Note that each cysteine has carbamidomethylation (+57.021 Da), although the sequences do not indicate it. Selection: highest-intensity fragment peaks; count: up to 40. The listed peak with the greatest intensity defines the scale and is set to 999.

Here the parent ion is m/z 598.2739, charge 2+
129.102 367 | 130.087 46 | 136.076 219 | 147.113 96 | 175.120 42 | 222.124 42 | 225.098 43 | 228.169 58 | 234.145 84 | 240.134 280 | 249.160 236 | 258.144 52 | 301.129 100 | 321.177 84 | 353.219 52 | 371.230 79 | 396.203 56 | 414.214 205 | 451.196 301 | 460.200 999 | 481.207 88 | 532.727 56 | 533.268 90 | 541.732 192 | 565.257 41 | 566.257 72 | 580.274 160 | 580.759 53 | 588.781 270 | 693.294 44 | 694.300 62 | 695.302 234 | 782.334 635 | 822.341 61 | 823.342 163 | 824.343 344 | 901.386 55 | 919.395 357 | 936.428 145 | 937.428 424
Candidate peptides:
1. LYHSDVCSSK: 99%
PTMs: only the fixed ones | Formula: C50H78N14O18S | Calculated mass: 1194.5339 Da | Mass error: -0.6 ppm | Intensity explained: 66% | Cleavages seen: 9 of 9 | Species: Equus caballus | Order taken from the database: none
Annotated peaks: 147.113 [y1], 234.145 [y2], 321.177 [y3], 481.207 [y4], 580.274 [y5], 695.302 [y6], 782.334 [y7], 919.395 [y8], 460.200 [y8++], 541.732 [y9++], 414.214 [b3], 129.102 [y1-H2O], 130.087 [y1-NH3], 901.386 [y8-H2O], 451.196 [y8-H2O++], 532.727 [y9-H2O++], 396.203 [b3-H2O], 249.160 [a2], 225.098 [internal HS], 301.129 [internal YH], 136.076 [Imm-Y]

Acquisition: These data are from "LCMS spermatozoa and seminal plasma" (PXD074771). Sample species: Equus caballus. Experimental condition: material: seminal plasma. Protease: trypsin. Which instrument and fragmentation? Q Exactive HF and HCD.